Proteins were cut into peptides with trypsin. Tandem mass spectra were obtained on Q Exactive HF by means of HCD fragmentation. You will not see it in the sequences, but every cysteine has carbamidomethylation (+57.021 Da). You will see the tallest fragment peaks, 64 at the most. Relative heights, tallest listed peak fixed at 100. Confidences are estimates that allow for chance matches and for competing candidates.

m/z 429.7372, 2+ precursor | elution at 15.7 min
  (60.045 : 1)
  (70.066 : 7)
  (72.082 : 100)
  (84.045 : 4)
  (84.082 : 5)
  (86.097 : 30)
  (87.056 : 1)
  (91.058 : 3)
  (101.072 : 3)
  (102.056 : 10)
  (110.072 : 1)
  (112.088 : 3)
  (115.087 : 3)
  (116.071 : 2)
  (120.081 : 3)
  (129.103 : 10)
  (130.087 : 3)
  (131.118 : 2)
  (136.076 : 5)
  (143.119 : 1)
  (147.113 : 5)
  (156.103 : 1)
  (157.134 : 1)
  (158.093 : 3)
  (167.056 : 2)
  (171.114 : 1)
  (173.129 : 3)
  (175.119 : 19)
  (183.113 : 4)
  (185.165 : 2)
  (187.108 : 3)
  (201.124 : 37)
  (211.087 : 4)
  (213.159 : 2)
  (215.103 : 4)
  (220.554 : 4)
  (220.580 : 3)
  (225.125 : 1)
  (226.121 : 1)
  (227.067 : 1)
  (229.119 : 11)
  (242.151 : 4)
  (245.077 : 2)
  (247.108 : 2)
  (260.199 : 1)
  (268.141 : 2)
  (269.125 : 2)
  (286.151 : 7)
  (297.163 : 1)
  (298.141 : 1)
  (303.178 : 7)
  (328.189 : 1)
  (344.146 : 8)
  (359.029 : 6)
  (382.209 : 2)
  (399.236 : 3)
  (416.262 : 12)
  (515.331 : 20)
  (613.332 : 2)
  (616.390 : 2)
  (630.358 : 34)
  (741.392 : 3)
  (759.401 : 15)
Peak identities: {"y1": 175.119, "y2": 303.178, "y3": 416.262, "y4": 515.331, "y5": 630.358, "y6": 759.401, "b2": 229.119, "b3": 344.146, "y1-NH3": 158.093, "y2-NH3": 286.151, "y3-NH3": 399.236, "y5-NH3": 613.332, "y6-H2O": 741.392, "a2": 201.124, "internal-VL-CO": 185.165, "internal-DV-CO": 187.108, "internal-VL": 213.159, "internal-DV": 215.103, "internal-ED-H2O": 227.067, "internal-LQ": 242.151, "internal-ED": 245.077, "internal-DVL": 328.189, "Imm-V": 72.082, "Imm-E-H2O": 84.045, "Imm-L/I": 86.097, "Imm-Q": 101.072, "Imm-E": 102.056, "Imm-R-NH3": 112.088}
Best hit: VEDVLQR 0.99
Mods: none
Calculated mass: 857.4607 Da
Explained intensity: 78%
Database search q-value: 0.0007
Precursor neutral mass: 857.460 Da